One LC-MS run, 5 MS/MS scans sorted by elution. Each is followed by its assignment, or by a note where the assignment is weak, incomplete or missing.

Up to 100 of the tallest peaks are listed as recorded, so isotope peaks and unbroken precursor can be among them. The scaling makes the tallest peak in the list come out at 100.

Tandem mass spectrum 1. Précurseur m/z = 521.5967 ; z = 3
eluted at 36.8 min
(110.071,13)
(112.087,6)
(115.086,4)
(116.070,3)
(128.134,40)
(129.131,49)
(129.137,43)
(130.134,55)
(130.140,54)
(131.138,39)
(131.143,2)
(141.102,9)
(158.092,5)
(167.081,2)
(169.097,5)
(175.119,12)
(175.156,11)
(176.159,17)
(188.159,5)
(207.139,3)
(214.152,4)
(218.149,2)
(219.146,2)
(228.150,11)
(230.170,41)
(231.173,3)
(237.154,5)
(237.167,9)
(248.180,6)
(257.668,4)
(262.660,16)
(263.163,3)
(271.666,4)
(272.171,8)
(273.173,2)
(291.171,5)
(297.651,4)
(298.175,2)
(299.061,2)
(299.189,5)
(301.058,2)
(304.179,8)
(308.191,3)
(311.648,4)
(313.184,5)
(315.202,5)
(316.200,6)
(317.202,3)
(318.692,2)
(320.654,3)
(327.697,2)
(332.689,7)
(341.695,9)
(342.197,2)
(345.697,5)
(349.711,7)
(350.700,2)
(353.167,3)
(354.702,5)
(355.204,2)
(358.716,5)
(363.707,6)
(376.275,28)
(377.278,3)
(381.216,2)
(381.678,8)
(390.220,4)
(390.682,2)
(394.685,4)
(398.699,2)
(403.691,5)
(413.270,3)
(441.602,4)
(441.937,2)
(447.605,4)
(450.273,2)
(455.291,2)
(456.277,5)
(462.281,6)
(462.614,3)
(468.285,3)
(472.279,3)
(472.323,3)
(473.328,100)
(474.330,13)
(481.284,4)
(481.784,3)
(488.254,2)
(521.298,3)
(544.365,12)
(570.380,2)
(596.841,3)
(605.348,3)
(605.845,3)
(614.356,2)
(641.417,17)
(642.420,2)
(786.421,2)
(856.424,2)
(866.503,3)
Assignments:
  376.275 y(1)
  473.328 y(2)
  237.167 y(2)++
  544.365 y(3)
  641.417 y(4)
  237.154 b(2)++
  320.654 b(3)++
  455.291 b(2)-H2O
  456.277 b(2)-NH3
  228.150 b(2)-H2O++
  271.666 b(3)-H3PO4++
  311.648 b(3)-H2O++
  112.087 imm. R-NH3
  230.170 whole tag
  128.134 reporter
  129.131 reporter
  129.137 reporter
  130.134 reporter
  130.140 reporter
  131.138 reporter
  131.143 reporter
  231.173 whole tag isotope
  377.278 y(1) isotope
  474.330 y(2) isotope
  642.420 y(4) isotope
Rank 1: [+229.1629]-SRS[+79.9663]TT[+79.9663]PAPK[+229.1629], probability 0.35; [+229.1629]-S[+79.9663]RSTT[+79.9663]PAPK[+229.1629], probability 0.25; [+229.1629]-SRS[+79.9663]T[+79.9663]TPAPK[+229.1629], probability 0.20; [+229.1629]-S[+79.9663]RST[+79.9663]TPAPK[+229.1629], probability 0.10

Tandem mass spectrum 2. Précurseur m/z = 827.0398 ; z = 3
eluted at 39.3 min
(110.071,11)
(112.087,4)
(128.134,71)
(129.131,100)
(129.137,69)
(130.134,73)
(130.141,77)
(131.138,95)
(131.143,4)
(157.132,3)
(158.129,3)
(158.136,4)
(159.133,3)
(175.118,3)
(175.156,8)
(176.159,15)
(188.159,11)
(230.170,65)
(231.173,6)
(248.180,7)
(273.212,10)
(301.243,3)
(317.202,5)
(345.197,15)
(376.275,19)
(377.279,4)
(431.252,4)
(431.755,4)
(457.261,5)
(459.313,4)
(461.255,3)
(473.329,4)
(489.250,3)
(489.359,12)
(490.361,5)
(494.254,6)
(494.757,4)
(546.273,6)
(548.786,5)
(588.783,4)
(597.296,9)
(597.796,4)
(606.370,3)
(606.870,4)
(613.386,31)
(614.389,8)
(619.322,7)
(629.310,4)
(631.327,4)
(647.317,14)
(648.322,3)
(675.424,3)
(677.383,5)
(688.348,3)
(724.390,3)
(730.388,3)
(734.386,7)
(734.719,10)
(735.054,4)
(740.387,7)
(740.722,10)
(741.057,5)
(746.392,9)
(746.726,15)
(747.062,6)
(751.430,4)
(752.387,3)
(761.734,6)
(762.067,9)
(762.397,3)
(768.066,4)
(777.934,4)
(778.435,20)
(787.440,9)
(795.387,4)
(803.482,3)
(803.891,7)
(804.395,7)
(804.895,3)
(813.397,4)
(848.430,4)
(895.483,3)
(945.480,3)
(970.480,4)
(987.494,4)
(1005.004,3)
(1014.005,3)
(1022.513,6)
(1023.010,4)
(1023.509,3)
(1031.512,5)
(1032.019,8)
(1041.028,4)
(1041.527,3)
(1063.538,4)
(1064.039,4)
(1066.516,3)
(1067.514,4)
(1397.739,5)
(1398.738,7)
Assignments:
  376.275 y(1)
  677.383 y(4)
  345.197 b(1)
  489.250 b(3)
  546.273 b(4)
  647.317 b(5)
  987.494 b(8)
  494.254 b(8)++
  459.313 y(2)-CH4SO
  613.386 y(4)-CH4SO
  629.310 b(5)-H2O
  813.397 b(7)-H2O
  970.480 b(8)-NH3
  597.296 b(10)-H3PO4++
  317.202 a(1)
  461.255 a(3)
  619.322 a(5)
  110.071 imm. H
  112.087 imm. R-NH3
  230.170 whole tag
  128.134 reporter
  129.131 reporter
  129.137 reporter
  130.134 reporter
  130.141 reporter
  131.138 reporter
  131.143 reporter
  231.173 whole tag isotope
  377.279 y(1) isotope
  494.757 b(8)++ isotope
  597.796 b(10)-H3PO4++ isotope
  614.389 y(4)-CH4SO isotope
  648.322 b(5) isotope
Rank 1: [+229.1629]-DGSGTPSRHS[+79.9663]LSGSS[+79.9663]PGM[+15.9949]K[+229.1629], probability 0.70; [+229.1629]-DGSGTPSRHS[+79.9663]LSGS[+79.9663]SPGM[+15.9949]K[+229.1629], probability 0.25

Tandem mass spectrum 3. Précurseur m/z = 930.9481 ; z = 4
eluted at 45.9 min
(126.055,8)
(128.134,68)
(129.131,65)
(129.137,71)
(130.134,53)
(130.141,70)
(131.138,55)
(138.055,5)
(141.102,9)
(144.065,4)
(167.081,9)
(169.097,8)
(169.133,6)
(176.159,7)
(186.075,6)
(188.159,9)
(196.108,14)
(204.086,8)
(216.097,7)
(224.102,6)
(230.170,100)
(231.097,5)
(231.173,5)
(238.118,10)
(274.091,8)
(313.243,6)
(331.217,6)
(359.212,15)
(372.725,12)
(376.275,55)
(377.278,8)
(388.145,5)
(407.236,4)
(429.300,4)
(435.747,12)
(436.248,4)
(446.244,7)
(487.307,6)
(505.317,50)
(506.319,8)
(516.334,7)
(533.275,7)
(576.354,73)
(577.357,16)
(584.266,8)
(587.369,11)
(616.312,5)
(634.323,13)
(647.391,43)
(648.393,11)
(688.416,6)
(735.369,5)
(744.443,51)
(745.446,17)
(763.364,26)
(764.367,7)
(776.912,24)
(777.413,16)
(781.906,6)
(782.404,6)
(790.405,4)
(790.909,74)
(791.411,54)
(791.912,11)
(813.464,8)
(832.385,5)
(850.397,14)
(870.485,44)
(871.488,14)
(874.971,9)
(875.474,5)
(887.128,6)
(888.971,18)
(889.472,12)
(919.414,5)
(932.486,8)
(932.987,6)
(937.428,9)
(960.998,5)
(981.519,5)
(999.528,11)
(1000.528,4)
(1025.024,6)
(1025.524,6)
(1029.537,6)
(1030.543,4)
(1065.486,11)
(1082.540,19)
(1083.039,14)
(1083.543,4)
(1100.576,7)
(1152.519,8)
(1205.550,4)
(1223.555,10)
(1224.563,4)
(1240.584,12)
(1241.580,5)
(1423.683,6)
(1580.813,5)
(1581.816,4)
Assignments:
  376.275 y(1)
  505.317 y(2)
  576.354 y(3)
  647.391 y(4)
  744.443 y(5)
  372.725 y(5)++
  359.212 b(1)
  446.244 b(2)
  533.275 b(3)
  634.323 b(4)
  763.364 b(5)
  850.397 b(6)
  937.428 b(7)
  1065.486 b(8)
  1152.519 b(9)
  1223.555 b(10)
  1580.813 b(11)
  790.909 b(11)++
  888.971 b(13)++
  960.998 b(15)++
  1025.024 b(16)++
  1082.540 b(17)++
  487.307 y(2)-H2O
  813.464 y(6)-H3PO4
  407.236 y(6)-H3PO4++
  870.485 y(7)-H3PO4
  435.747 y(7)-H3PO4++
  999.528 y(8)-H3PO4
  1100.576 y(9)-H3PO4
  616.312 b(4)-H2O
  832.385 b(6)-H2O
  919.414 b(7)-H2O
  1205.550 b(10)-H2O
  781.906 b(11)-H2O++
  331.217 a(1)
  735.369 a(5)
  141.102 PA-CO internal
  169.097 PA internal
  216.097 SQ internal
  231.097 TE internal
  388.145 SGQD internal
  429.300 AK[+229.1629] internal
  516.334 SAK[+229.1629] internal
  584.266 PVSGQD internal
  230.170 whole tag
  128.134 reporter
  129.131 reporter
  129.137 reporter
  130.134 reporter
  130.141 reporter
  131.138 reporter
  231.173 whole tag isotope
  377.278 y(1) isotope
  436.248 y(7)-H3PO4++ isotope
  506.319 y(2) isotope
  577.357 y(3) isotope
  648.393 y(4) isotope
  745.446 y(5) isotope
  764.367 b(5) isotope
  782.404 b(11)-H2O++ isotope
  791.411 b(11)++ isotope
  791.912 b(11)++ 2nd isotope
  871.488 y(7)-H3PO4 isotope
  889.472 b(13)++ isotope
  1000.528 y(8)-H3PO4 isotope
  1025.524 b(16)++ isotope
  1083.039 b(17)++ isotope
  1083.543 b(17)++ 2nd isotope
  1224.563 b(10) isotope
  1581.816 b(11) isotope
Rank 1: [+229.1629]-ESSTESSQSAK[+229.1629]PVSGQDTSGNTEGS[+79.9663]PAAEK[+229.1629], probability 0.99

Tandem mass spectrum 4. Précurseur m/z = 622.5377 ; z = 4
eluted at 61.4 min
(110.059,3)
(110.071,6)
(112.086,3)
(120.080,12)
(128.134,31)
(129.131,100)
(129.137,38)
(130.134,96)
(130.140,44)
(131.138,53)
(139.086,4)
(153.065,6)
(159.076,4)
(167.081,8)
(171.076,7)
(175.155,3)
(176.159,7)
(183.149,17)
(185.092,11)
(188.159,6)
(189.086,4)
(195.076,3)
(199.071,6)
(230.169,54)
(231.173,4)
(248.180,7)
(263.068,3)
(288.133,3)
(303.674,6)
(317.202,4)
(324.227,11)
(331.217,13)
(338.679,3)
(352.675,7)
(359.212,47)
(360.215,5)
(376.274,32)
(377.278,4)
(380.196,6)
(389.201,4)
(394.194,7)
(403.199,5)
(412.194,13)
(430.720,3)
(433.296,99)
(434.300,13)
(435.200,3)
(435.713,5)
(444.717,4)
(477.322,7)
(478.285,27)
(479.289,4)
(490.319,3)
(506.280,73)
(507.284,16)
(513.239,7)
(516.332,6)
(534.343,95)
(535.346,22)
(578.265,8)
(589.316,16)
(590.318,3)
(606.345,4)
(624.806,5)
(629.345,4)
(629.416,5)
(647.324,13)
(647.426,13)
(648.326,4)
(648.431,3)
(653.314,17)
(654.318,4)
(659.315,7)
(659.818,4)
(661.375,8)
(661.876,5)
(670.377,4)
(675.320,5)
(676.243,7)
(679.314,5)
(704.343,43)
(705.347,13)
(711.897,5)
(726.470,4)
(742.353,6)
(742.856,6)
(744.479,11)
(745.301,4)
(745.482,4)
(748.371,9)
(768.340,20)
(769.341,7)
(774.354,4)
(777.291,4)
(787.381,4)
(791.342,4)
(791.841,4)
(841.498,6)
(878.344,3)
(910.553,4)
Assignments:
  376.274 y(1)
  433.296 y(2)
  534.343 y(3)
  647.426 y(4)
  744.479 y(5)
  359.212 b(1)
  506.280 b(2)
  653.314 b(3)
  768.340 b(4)
  516.332 y(3)-H2O
  629.416 y(4)-H2O
  726.470 y(5)-H2O
  910.553 y(7)-H3PO4
  670.377 y(11)-H3PO4++
  589.316 b(3)-CH4SO
  704.343 b(4)-CH4SO
  331.217 a(1)
  478.285 a(2)
  159.076 TG internal
  167.081 SP-H2O internal
  185.092 SP internal
  263.068 M[+15.9949]D internal
  112.086 imm. R-NH3
  120.080 imm. F
  230.169 whole tag
  128.134 reporter
  129.131 reporter
  129.137 reporter
  130.134 reporter
  130.140 reporter
  131.138 reporter
  231.173 whole tag isotope
  360.215 b(1) isotope
  377.278 y(1) isotope
  434.300 y(2) isotope
  479.289 a(2) isotope
  507.284 b(2) isotope
  535.346 y(3) isotope
  590.318 b(3)-CH4SO isotope
  648.431 y(4) isotope
  654.318 b(3) isotope
  705.347 b(4)-CH4SO isotope
  745.482 y(5) isotope
  769.341 b(4) isotope
Rank 1: [+229.1629]-EFM[+15.9949]DTT[+79.9663]GERSPS[+79.9663]PLTGK[+229.1629], probability 0.35; [+229.1629]-EFM[+15.9949]DTT[+79.9663]GERS[+79.9663]PSPLTGK[+229.1629], probability 0.35; [+229.1629]-EFM[+15.9949]DTTGERS[+79.9663]PS[+79.9663]PLTGK[+229.1629], probability 0.20; [+229.1629]-EFM[+15.9949]DT[+79.9663]TGERSPS[+79.9663]PLTGK[+229.1629], probability 0.05

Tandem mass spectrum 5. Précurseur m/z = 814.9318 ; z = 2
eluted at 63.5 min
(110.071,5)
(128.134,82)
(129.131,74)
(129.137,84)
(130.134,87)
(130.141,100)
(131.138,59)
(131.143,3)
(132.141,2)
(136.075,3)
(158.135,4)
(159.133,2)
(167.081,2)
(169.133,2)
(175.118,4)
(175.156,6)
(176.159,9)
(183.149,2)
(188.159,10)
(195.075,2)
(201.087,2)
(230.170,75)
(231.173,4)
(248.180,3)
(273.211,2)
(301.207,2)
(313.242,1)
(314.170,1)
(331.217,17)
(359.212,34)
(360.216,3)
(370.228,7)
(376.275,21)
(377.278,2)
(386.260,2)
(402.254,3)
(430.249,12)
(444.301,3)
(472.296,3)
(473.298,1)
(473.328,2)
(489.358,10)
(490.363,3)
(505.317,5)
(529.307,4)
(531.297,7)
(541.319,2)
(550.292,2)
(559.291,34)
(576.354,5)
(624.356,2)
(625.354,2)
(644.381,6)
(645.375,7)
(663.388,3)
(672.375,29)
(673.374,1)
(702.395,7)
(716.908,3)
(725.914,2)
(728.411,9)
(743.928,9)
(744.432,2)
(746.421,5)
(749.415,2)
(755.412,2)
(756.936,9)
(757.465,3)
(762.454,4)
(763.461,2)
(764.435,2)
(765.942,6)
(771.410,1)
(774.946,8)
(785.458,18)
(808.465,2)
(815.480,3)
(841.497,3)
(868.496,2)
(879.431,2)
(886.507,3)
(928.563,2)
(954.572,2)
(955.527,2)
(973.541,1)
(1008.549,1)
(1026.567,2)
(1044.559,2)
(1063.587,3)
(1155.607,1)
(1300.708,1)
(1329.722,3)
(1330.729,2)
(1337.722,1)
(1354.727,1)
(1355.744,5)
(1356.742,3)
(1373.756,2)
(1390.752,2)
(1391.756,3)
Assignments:
  376.275 y(1)
  505.317 y(2)
  576.354 y(3)
  359.212 b(1)
  430.249 b(2)
  559.291 b(3)
  672.375 b(4)
  785.458 b(5)
  886.507 b(6)
  645.375 y(4)-H3PO4
  746.421 y(5)-H3PO4
  868.496 b(6)-H2O
  955.527 b(7)-H3PO4
  1026.567 b(8)-H3PO4
  1155.607 b(9)-H3PO4
  331.217 a(1)
  402.254 a(2)
  531.297 a(3)
  644.381 a(4)
  757.465 a(5)
  765.942 p-H3PO4++
  201.087 AE internal
  314.170 AEL internal
  230.170 whole tag
  128.134 reporter
  129.131 reporter
  129.137 reporter
  130.134 reporter
  130.141 reporter
  131.138 reporter
  131.143 reporter
  132.141 reporter isotope
  231.173 whole tag isotope
  360.216 b(1) isotope
  377.278 y(1) isotope
  673.374 b(4) isotope
Rank 1: [+229.1629]-EAELLTS[+79.9663]AEK[+229.1629], probability 0.85; [+229.1629]-EAELLT[+79.9663]SAEK[+229.1629], probability 0.10

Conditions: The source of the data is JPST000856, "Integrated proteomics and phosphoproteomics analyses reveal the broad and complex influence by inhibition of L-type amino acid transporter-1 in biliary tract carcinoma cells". Source species: Homo sapiens. Sample details: strain: KKU-100; material: biliary tract cancer cells; extract: IMAC phosphopeptide enrichment. Peptides were produced with trypsin as the protease. The measurements were made on Q Exactive.